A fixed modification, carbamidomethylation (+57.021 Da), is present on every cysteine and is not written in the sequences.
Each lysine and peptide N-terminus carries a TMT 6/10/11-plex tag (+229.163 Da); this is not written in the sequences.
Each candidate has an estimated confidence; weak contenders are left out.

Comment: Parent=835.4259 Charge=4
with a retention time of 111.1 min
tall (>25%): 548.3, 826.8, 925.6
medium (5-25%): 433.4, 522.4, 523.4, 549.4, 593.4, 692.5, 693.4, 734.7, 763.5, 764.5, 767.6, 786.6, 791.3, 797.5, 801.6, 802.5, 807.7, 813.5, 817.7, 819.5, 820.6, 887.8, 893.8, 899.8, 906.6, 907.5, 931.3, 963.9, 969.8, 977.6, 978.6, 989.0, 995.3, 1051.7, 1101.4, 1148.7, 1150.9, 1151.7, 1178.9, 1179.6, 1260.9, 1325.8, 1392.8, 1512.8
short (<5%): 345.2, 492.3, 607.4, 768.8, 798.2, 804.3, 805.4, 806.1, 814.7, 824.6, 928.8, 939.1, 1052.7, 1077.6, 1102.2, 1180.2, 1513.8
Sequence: SGVYDDPSCTGNVNHGVLVVGYGTLDGK
Estimated probability: 0.90
Close rivals: none found
Mods: only the fixed ones
Elemental formula: C139[13C]8H230N36[15N]2O48S
Monoisotopic mass: 3337.6655 Da
Precursor error: +2.7 ppm
Share of listed intensity explained: 26%
Bonds covered: 8 of 27
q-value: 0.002
From protein: Cathepsin S (Ctss, O70370)
Organism: Mus musculus
Observed mass: 3337.674 Da
Order not shown by the fragments: S1-V17, G23-L25, G27-K28
Ion assignments:
433.4,y2
548.3,y3
549.4,y3 isotope
801.6,y6-H2O
802.5,y6-NH3
813.5,y14-H2O^2
819.5,y6
820.6,y6 isotope
995.3,b17^2
1051.7,b18^2
1101.4,b19^2
1150.9,b20^2
1178.9,b21^2
1260.9,b22^2

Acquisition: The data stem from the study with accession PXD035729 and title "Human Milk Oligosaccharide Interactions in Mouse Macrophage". Taxon: Mus musculus. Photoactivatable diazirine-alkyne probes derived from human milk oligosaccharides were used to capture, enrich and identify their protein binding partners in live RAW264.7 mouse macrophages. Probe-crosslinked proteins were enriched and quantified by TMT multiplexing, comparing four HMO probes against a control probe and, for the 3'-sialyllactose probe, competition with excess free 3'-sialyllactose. Sample details: strain: RAW 264.7; material: macrophage cells; extract: streptavidin enrichment of probe-crosslinked proteins. Proteolytic enzyme: trypsin. Ion dissociation was performed by CID. Low-resolution MS/MS; allow 0.5 m/z on fragment masses.